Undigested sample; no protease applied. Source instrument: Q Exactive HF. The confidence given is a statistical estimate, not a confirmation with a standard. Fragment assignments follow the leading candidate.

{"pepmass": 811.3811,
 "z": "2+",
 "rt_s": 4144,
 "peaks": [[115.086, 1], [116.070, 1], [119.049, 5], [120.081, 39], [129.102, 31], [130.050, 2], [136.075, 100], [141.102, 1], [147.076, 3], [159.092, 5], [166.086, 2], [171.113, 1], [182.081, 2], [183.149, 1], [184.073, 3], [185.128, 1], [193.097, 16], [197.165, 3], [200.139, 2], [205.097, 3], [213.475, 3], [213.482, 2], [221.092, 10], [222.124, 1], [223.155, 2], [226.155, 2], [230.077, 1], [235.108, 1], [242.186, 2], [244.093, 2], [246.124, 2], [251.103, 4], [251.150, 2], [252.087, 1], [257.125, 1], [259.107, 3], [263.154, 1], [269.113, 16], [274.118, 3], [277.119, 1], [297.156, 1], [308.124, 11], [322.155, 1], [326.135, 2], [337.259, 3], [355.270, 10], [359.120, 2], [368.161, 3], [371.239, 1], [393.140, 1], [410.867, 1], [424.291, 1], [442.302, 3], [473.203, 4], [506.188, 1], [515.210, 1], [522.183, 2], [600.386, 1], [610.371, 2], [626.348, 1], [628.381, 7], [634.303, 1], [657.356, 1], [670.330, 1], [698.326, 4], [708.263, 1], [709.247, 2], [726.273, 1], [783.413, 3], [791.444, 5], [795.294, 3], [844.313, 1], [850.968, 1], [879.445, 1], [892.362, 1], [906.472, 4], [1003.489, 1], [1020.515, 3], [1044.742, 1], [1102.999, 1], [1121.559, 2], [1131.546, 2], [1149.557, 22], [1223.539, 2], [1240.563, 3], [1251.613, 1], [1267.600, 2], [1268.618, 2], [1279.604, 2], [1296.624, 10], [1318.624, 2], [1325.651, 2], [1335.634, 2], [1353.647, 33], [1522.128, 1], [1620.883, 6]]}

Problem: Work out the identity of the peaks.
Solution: {"269.113": "y2 +YS", "326.135": "y3 +G", "473.203": "y4 +F", "242.186": "b2 +KL", "355.270": "b3 +I", "442.302": "b4 +S", "628.381": "b5 +W", "791.444": "b6 +Y", "906.472": "b7 +D", "1020.515": "b8 +N", "1149.557": "b9 +E", "1296.624": "b10 +F", "1353.647": "b11 +G", "251.103": "y2-H2O", "308.124": "y3-H2O", "337.259": "b3-H2O", "424.291": "b4-H2O", "610.371": "b5-H2O", "1003.489": "b8-NH3", "1131.546": "b9-H2O", "1279.604": "b10-NH3", "1335.634": "b11-H2O", "600.386": "a5", "1121.559": "a9", "1325.651": "a11", "193.097": "internal GY-CO", "205.097": "internal FG", "221.092": "internal GY", "230.077": "internal DN", "244.093": "internal NE", "246.124": "internal SW-CO", "259.107": "internal EF-H2O", "274.118": "internal SW", "277.119": "internal EF", "359.120": "internal DNE", "368.161": "internal FGY", "393.140": "internal YDN", "506.188": "internal DNEF", "522.183": "internal YDNE", "120.081": "Imm-F", "136.075": "Imm-Y", "159.092": "Imm-W"}

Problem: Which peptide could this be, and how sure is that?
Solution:
1) KLISWYDNEFGYS	99%

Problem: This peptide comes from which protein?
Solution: Glyceraldehyde-3-phosphate dehydrogenase (GAPDH, P04406, Homo sapiens), residues 309 to 321.

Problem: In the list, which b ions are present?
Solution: b2, b3, b4, b5, b6, b7, b8, b9, b10 and b11.

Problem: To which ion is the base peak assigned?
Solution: At m/z 136.075: Imm-Y, corresponding to the immonium ion of tyrosine.